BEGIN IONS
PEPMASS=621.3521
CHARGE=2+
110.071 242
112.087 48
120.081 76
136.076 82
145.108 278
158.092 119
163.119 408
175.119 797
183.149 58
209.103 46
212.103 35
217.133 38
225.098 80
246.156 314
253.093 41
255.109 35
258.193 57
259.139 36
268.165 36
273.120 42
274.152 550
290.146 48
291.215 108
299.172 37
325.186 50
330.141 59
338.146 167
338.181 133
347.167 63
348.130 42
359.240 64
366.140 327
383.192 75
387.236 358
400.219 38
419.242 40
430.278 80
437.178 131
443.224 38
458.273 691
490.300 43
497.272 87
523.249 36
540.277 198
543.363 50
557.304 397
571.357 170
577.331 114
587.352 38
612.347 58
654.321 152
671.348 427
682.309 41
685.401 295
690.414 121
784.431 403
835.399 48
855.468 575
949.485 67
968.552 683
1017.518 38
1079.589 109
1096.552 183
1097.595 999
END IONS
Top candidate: (itraq4)-ELAINPLGDR
Reliability: 99%
PTMs: an iTRAQ 4-plex tag on the N-terminus
Formula: C51[13C]3H92N15[15N]O17
Calculated mass: 1240.6897 Da
Error: -0.1 ppm
Protein's organism: Mus musculus
Order taken from the database: P6-L7
Fragment ions:
  175.119 y1
  458.273 b3
  968.552 y9
  855.468 y8
  274.152 b1
  671.348 y6
  784.431 y7
  557.304 y5
  387.236 b2
  246.156 a1
  685.401 b5
  145.108 cleaved tag
  540.277 y5-NH3
  571.357 b4
  654.321 y6-NH3
  158.092 y1-NH3
  430.278 a3
  383.192 PLGD internal
  359.240 a2
  347.167 y3
  330.141 y3-NH3
  612.347 precursor-H2O²⁺
  325.186 INP internal
  543.363 a4
  112.087 imm R-NH3
  290.146 y2
  273.120 y2-NH3
  443.224 y4-NH3
  299.172 AIN internal
  268.165 PLG internal
  212.103 NP internal

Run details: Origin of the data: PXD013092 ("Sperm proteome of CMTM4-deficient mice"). Source species: Mus musculus. The sample: material: sperm; itraq mix: Cmtm4 knockout and wild type. Protein cleavage by trypsin. Instrument of acquisition: Q Exactive.